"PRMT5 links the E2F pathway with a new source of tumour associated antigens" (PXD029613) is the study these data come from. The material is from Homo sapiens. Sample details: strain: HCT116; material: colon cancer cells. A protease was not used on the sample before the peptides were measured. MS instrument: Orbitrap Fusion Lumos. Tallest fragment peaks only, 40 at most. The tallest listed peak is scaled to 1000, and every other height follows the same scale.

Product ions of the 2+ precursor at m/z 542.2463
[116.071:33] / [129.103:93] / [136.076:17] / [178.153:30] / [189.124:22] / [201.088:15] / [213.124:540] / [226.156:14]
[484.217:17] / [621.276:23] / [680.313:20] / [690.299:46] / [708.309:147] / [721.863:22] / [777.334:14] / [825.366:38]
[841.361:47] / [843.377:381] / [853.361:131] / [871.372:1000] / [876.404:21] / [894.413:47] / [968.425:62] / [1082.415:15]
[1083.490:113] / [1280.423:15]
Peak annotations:
- 116.071: y(1)
- 136.076: imm Y
- 213.124: y(2)
- 484.217: b(4)
- 621.276: b(5)
- 680.313: a(6)
- 690.299: b(6)-H2O
- 708.309: b(6)
- 843.377: a(7)
- 853.361: b(7)-H2O
- 871.372: b(7)
- 968.425: b(8)
- 1083.490: precursor
Rank 1: (pyro)-QESRHSYPP
Posterior probability: 0.99
PTMs: cyclisation to pyroglutamate on the N-terminus
Elemental formula: C47H66N14O16
Theoretical neutral mass: 1082.4781 Da
Precursor mass error: -0.1 ppm
Intensity explained: 87%
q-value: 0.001
Source protein: LIM domain-containing protein ajuba (AJUBA, Q96IF1)
Protein's organism: Homo sapiens
Neutral mass: 1082.478 Da
Order not shown by the fragments: Q1-R4